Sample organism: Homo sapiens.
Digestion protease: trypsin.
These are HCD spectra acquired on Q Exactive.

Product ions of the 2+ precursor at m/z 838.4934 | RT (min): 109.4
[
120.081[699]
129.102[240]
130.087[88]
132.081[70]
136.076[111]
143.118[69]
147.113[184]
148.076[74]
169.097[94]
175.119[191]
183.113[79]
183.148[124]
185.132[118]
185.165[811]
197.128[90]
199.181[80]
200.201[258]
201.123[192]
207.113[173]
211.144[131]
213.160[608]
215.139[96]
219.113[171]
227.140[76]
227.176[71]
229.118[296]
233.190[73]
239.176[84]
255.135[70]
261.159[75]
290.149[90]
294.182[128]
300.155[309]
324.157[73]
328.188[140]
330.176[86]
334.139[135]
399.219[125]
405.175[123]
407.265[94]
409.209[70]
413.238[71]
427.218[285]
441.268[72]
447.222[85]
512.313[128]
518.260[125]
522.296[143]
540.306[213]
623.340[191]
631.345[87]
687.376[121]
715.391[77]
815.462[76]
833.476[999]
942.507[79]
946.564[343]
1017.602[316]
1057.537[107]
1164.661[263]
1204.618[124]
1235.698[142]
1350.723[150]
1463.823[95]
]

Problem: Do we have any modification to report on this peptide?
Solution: Yes. On the peptide: deamidation on N12.

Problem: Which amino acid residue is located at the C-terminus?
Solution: Lysine (K)

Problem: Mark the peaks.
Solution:
y1	147.113
y2	294.182
y3	407.265
y4	522.296
y5	623.340
y7	833.476
y8	946.564
y9	1017.602
y10	1164.661
y11	1235.698
y12	1350.723
y13	1463.823
b2	213.160
b4	441.268
b5	512.313
y1-H2O	129.102
y1-NH3	130.087
y7-H2O	815.462
a2	185.165
internal LP-CO	183.148
internal AL	185.132
internal LT-H2O	197.128
internal LD-CO	201.123
internal LP	211.144
internal LT	215.139
internal AF	219.113
internal LD	229.118
internal LF	261.159
internal AFA	290.149
internal LDA	300.155
internal VLD	328.188
internal DAF	334.139
internal VLDA	399.219
internal DAFA	405.175
internal PLTN(deam)	427.218
internal LDAF	447.222
internal PLTN(deam)L	540.306
internal PLTN(deam)LF	687.376
imm F	120.081

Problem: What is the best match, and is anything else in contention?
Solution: LVLDAFALPLTN(deam)LFK
Chance of being right: 0.99
Close rivals: none close

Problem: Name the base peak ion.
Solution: m/z 833.476 = y7; the last 7 residues (PLTNLFK), charge 1+.

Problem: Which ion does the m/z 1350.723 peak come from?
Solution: The ion y12 gives the peak at m/z 1350.723; it corresponds to the last 12 residues (DAFALPLTNLFK), charge 1+.